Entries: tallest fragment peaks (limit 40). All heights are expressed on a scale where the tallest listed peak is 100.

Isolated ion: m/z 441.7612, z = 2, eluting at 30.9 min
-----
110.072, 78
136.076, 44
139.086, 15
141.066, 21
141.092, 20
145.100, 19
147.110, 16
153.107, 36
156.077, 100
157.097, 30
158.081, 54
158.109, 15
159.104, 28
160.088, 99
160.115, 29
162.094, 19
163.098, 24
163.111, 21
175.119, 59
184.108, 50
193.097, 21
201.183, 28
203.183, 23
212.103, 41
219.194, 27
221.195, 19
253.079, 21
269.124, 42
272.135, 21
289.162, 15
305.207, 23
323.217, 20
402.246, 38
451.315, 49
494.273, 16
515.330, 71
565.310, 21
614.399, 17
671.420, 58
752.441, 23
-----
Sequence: GPGGVVLQR [0.95]
Modifications: none
Theoretical neutral mass: 881.5083 Da
Precursor error: -0.5 ppm
Matched intensity: 25%
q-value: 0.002
Protein match: Putative cytoplasmic FMR1-interacting protein (C7M84_022327, A0A3R7T0R6)
Position in protein: 155-163
Measured neutral mass: 881.508 Da
Annotation: 175.119: y1+ | 184.108: a3+ | 212.103: b3+ | 269.124: b4+ | 515.330: y4+ | 614.399: y5+ | 671.420: y6+

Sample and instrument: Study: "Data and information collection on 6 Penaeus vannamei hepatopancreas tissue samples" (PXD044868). Biological source: Penaeus vannamei. Peptides were generated by digestion with trypsin. The instrument in this experiment was Q Exactive HF.